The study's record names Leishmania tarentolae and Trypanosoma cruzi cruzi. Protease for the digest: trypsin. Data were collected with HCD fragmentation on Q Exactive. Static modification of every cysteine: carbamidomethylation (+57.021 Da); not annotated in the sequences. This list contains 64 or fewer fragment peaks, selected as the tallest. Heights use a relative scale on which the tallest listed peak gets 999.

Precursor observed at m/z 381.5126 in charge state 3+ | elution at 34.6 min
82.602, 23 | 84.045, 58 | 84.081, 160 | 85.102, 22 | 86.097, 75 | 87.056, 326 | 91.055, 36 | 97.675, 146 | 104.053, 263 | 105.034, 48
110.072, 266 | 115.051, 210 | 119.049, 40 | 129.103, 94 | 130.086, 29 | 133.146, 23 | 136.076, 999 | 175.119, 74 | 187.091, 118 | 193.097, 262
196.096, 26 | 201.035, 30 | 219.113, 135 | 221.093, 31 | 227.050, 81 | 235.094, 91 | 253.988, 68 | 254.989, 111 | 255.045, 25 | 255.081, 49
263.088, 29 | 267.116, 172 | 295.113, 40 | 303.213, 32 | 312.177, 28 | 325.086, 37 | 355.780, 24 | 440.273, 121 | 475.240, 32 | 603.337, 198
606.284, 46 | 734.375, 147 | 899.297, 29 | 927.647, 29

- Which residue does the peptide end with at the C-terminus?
  Lysine, K.

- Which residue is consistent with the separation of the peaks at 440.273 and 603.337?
  That is a gap of 163.064, so it matches tyrosine (Y) (residue mass 163.063).

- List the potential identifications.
    GGYMMYHRK 99%

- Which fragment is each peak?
  84.081 is Imm-K-NH3, 87.056 is a_2, 104.053 is Imm-M, 110.072 is Imm-H, 115.051 is b_2, 129.103 is y_1-H2O, 130.086 is y_1-NH3, 136.076 is Imm-Y, 193.097 is internal GY-CO, 221.093 is internal GY, 235.094 is internal MM-CO, 263.088 is internal MM, 267.116 is internal YM-CO, 295.113 is internal YM, 303.213 is y_2, 440.273 is y_3, 603.337 is y_4, 734.375 is y_5

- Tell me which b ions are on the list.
  b2.